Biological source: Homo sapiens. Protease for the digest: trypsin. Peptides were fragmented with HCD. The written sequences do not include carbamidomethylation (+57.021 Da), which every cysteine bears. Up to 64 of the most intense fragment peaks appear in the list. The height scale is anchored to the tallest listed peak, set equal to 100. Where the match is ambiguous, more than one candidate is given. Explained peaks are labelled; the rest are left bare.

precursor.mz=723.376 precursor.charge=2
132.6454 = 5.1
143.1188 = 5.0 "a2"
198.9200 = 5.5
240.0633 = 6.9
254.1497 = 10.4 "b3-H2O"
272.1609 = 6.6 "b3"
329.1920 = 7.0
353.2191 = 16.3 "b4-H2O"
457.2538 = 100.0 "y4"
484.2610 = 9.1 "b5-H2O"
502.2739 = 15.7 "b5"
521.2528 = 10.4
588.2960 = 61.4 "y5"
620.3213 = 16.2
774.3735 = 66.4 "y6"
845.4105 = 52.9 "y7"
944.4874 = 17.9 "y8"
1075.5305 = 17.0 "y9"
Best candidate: AVTVMVAWMPQGR 99%
Elemental formula: C64H104N18O16S2 | Monoisotopic mass: 1444.7319 Da | Share of listed intensity explained: 88% | Bond coverage: 7 of 12 | Precursor neutral mass: 1444.737 Da | Residues whose order the peaks leave open: A1-T3, P10-R13